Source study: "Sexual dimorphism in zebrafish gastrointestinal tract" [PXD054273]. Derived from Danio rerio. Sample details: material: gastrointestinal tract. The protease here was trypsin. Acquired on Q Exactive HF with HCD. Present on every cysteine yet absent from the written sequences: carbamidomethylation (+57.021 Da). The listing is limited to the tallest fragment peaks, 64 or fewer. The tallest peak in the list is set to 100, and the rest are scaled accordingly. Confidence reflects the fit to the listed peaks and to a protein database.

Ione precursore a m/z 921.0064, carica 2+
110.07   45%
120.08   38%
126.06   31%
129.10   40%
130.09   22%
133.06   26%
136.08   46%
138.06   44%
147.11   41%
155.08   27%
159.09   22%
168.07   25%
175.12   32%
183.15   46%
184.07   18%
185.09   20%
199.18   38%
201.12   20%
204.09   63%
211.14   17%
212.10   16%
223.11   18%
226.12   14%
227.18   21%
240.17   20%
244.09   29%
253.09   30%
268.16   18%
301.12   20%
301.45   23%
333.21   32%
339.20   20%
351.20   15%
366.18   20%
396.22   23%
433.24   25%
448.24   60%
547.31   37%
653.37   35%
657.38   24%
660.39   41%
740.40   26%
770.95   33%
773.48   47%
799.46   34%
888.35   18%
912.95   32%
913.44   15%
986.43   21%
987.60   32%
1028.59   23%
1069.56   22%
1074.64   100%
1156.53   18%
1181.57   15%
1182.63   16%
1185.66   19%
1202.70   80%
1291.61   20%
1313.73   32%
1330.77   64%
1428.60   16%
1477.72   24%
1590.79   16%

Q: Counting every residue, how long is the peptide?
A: Number of residues: 17.

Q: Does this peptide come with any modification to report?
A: The answer is no.

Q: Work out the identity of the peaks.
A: y1-H2O = 129.10; y1-NH3 = 130.09; y1 = 147.11; b2 = 244.09; int GPI = 268.16; b3 = 301.12; y3 = 333.21; int PIQ = 339.20; int QGPI = 396.22; y4 = 448.24; y5 = 547.31; y12-NH3²⁺ = 657.38; y6 = 660.39; y14²⁺ = 770.95; y7 = 773.48; y15²⁺ = 799.46; y9 = 987.60; y10 = 1074.64; y11-NH3 = 1185.66; y11 = 1202.70; y12-NH3 = 1313.73; y12 = 1330.77

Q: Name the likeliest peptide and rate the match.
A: DQGPIQQSTILLVDSVK [99%]
Likely co-fragmented peptide: HDLSVNEEGSQTISAQK (2+, m/z 921.94): b2 = 253.09; b3 = 366.18; y4 = 433.24; y12 = 1291.61; y14 = 1477.72; y15 = 1590.79